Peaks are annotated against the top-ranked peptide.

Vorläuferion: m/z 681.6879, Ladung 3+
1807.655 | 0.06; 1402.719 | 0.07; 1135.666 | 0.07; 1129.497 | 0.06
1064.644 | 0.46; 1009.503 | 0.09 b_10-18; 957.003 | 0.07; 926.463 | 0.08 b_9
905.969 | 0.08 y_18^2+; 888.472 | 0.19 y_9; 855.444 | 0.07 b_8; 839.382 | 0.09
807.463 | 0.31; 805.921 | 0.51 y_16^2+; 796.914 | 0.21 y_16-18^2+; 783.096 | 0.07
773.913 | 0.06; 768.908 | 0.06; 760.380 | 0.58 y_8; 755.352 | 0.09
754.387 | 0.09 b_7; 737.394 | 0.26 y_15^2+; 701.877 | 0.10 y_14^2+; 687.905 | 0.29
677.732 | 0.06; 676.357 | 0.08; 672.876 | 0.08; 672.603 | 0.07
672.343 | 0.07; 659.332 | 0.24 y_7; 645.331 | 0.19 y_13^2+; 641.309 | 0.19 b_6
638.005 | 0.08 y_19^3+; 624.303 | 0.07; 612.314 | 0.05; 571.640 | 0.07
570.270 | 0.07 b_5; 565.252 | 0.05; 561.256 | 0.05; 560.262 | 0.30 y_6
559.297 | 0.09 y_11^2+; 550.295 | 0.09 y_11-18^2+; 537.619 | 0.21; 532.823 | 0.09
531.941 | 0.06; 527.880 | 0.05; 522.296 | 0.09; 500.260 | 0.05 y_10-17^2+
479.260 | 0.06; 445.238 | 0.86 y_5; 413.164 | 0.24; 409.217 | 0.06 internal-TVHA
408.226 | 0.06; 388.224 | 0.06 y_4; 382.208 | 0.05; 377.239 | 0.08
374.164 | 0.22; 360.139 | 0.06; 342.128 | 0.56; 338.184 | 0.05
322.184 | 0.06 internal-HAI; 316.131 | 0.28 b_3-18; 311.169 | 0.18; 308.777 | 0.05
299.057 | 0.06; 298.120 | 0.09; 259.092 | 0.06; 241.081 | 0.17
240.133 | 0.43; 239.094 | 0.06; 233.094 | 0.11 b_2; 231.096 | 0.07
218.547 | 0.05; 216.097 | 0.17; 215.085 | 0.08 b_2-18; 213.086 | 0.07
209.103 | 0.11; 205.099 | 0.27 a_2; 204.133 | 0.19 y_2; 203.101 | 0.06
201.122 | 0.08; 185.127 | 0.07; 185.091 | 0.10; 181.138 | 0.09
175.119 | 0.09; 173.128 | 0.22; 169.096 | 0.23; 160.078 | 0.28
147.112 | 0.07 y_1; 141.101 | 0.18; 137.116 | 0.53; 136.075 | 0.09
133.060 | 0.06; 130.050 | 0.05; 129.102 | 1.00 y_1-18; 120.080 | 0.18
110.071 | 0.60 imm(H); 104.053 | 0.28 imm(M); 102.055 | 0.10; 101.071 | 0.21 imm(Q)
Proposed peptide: MTTVHAITATQKTVDGPSGK (confidence 99%)
Molecular formula: C86H147N25O30S
Mass error: -2.3 ppm
Intensity explained: 48%
Bonds covered: 16 of 19

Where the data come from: Sample species: Homo sapiens. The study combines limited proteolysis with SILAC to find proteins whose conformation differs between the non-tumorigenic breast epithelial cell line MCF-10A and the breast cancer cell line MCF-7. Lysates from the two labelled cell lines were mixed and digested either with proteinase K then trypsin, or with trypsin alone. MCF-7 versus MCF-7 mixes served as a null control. The method of fragmentation was HCD.